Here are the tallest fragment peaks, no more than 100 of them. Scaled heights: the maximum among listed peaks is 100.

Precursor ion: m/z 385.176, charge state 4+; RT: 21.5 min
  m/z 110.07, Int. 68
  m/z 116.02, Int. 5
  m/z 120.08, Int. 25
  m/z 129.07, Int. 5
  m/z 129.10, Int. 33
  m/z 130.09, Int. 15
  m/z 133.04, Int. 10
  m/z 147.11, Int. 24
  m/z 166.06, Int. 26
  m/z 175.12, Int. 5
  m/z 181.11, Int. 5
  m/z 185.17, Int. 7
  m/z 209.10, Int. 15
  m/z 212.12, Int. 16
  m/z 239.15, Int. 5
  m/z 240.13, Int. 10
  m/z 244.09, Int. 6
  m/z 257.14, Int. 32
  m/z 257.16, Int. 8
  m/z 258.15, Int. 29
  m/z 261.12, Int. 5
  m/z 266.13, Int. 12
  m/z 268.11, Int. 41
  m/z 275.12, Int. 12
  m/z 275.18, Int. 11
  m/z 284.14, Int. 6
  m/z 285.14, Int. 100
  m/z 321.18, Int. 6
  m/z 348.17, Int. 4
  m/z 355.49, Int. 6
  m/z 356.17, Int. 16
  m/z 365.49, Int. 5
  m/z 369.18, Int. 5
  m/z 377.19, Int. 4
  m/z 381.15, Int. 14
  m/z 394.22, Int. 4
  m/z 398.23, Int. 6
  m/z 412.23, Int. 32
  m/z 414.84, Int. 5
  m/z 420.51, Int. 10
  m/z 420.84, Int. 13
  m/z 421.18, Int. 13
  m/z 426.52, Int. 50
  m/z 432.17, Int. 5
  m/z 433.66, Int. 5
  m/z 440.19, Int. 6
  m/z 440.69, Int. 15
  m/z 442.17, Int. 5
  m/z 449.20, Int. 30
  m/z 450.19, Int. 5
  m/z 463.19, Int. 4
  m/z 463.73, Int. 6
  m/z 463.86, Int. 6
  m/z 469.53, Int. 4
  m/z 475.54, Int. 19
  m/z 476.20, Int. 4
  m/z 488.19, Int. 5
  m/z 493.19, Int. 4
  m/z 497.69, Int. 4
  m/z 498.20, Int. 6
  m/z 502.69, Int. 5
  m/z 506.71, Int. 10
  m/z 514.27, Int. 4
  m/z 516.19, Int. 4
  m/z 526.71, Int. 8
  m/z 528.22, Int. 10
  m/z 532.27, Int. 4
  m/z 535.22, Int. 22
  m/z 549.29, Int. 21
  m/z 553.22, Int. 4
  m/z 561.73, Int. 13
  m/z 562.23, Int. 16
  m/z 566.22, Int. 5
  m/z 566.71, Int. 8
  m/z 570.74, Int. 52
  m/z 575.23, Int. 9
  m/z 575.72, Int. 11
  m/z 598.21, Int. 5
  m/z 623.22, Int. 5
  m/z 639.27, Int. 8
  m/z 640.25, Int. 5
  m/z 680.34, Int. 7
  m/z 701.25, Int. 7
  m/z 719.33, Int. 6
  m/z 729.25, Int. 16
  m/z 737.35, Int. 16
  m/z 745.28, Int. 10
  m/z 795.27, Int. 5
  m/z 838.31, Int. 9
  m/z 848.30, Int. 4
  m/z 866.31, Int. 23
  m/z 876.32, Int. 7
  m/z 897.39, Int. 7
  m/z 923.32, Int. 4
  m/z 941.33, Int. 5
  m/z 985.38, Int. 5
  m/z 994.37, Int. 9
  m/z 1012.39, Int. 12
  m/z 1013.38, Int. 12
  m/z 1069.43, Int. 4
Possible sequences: {"IFHAGDC(cam)GMHHQK": "secure, 99%"}
PTMs: carbamidomethylation on C7
Calculated mass: 1536.6714 Da
Bond coverage: 11 of 12
Observed mass: 1536.675 Da
Residues whose order the peaks leave open: H11-Q12
Fragment ions: imm(H) = 110.07, imm(F) = 120.08, int(AG) = 129.07, y1-18 = 129.10, y1-17 = 130.09, imm(C(cam)) = 133.04, y1 = 147.11, int(HA-28) = 181.11, int(HA) = 209.10, int(AGD) = 244.09, y2-18 = 257.16, y2-17 = 258.15, int(HQ) = 266.13, int(FH) = 285.14, int(FHA) = 356.17, y6^2+ = 369.18, int(HAGD) = 381.15, b3 = 398.23, y3 = 412.23, y11^3+ = 426.52, y7-17^2+ = 440.69, y7^2+ = 449.20, int(GMHH) = 463.19, y12^3+ = 475.54, y8-17^2+ = 498.20, y8^2+ = 506.71, y9-17^2+ = 526.71, y4-17 = 532.27, y9^2+ = 535.22, y4 = 549.29, y10-18^2+ = 561.73, y10-17^2+ = 562.23, y10^2+ = 570.74, y11^2+ = 639.27, y5 = 680.34, y6 = 737.35, y7 = 897.39, y9 = 1069.43

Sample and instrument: Protease used: trypsin. The mass spectrometer used was Orbitrap Fusion Lumos, with HCD as the fragmentation method.